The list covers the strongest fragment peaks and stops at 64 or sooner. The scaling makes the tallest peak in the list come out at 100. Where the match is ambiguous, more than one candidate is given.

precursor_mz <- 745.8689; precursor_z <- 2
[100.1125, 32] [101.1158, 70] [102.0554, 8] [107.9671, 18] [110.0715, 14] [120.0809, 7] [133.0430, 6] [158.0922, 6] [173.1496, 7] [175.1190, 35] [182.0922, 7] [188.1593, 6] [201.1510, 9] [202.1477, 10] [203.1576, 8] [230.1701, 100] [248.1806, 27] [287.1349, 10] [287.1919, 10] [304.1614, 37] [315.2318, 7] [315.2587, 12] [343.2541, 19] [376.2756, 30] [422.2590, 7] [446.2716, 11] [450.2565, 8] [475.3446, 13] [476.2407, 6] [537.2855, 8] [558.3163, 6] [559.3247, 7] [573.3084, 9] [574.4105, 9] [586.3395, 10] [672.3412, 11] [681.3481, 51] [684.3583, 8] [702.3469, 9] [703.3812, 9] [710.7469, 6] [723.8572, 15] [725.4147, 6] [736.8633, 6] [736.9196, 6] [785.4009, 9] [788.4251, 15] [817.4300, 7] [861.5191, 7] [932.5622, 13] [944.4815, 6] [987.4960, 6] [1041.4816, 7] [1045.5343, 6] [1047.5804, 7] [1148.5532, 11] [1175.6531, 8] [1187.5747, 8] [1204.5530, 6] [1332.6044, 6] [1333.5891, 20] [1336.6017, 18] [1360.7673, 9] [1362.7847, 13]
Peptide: [TMT6plex]-GYSFTTTAERE
Match confidence: confident
PTMs: a TMT 6/10/11-plex tag on the N-terminus | Chemical formula: C62[13C]4H100N15[15N]O23 | Calculated mass: 1489.7252 Da | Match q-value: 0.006 | Neutral mass: 1489.723 Da | Termini: one end was not made by the enzyme | Residues whose order the peaks leave open: A8-E9
Marked peaks: 304.1614 is y2; 1041.4816 is y9; 1204.5530 is y10; 287.1919 is b1; 450.2565 is b2; 537.2855 is b3; 684.3583 is b4; 785.4009 is b5; 987.4960 is b7; 1187.5747 is b9; 672.3412 is b10 2+; 287.1349 is y2-NH3; 422.2590 is a2; 736.8633 is p-H2O 2+; 102.0554 is immonium E; 120.0809 is immonium F; 230.1701 is whole tag

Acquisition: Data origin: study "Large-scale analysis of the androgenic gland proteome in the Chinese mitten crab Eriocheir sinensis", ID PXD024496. Organism: Eriocheir sinensis. Sample details: material: androgenic gland. The digest was prepared with trypsin. Tandem mass spectra were obtained on Q Exactive HF by means of HCD fragmentation.